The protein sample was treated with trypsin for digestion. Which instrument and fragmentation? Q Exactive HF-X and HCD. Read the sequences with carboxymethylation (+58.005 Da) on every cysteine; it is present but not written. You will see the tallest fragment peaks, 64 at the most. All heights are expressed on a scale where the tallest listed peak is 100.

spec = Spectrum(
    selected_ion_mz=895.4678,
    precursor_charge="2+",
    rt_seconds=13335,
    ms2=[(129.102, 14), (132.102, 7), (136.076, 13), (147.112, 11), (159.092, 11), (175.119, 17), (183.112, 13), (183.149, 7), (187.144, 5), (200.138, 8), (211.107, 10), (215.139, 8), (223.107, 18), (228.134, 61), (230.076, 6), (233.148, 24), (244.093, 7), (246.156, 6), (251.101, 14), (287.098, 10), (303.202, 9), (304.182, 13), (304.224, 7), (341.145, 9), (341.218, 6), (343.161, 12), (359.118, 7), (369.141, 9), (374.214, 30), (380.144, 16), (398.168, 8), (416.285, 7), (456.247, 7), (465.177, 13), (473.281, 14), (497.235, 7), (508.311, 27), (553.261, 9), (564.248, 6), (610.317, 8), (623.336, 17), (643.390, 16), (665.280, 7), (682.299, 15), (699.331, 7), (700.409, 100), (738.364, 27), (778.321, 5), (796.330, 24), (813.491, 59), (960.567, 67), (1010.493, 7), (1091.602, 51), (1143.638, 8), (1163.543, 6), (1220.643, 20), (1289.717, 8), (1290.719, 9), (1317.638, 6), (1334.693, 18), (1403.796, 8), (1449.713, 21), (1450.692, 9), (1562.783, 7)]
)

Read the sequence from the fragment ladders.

Precursor m/z 895.4678 at 2+ works out to 1788.921 Da neutral mass.

y-ion series, C-terminus onward, starting at 19.018 (water plus a proton):
y1 175.119: +156.101 = R
y2 246.156: +71.037 = A
y? 374.214: +128.058 = a gap (could be Q, or A + G, in either order)
y? 473.281: +99.067 = V
y? 643.390: +170.109 = a gap (could be A + V, or G + L/I, in either order)
y? 700.409: +57.019 = G
y? 813.491: +113.082 = L/I
y? 960.567: +147.076 = F
y? 1091.602: +131.035 = M
y? 1220.643: +129.041 = E
y? 1334.693: +114.050 = N
y? 1449.713: +115.020 = D
y? 1562.783: +113.070 = L/I
End of the y ladder to MH+: 227.15 = a gap (could be A + R, or K + V, or L/I + N, or Q + V, in either order)

b ions, from the N-terminus, starting at a proton (1.007):
b2 228.134: +227.127 = a gap (could be A + R, or L/I + N, or Q + V, in either order)
b3 341.218: +113.084 = L/I
b4 456.247: +115.029 = D
b6 699.331: +243.084 = a gap (could be D + Q, or E + N, or G + W, in either order)
b? 1317.638: +618.307 = an unassigned stretch

What the steps support is [227.127 Da]LDNEMFLG[170.109 Da]V[128.058 Da]AR; they leave the rest open. Each L may be isoleucine.

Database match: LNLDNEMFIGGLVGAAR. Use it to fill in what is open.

LN weighs 227.127, for the gap of 227.127.
GL weighs 170.106, for the gap of 170.109.
GA weighs 128.059, for the gap of 128.058.
Peptide mass: 1788.919 Da (calculated).

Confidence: 99%
Assigned peaks: 175.119 is y1, 200.138 is a2, 211.107 is b2-NH3, 228.134 is b2, 230.076 is internal DN, 244.093 is internal NE, 246.156 is y2, 341.218 is b3, 343.161 is internal NLD, 359.118 is internal DNE, 374.214 is y4, 456.247 is b4, 473.281 is y5, 553.261 is b5-NH3, 643.390 is y7, 682.299 is b6-NH3, 699.331 is b6, 700.409 is y8, 813.491 is y9, 960.567 is y10, 1091.602 is y11, 1220.643 is y12, 1317.638 is b12, 1334.693 is y13, 1449.713 is y14, 1562.783 is y15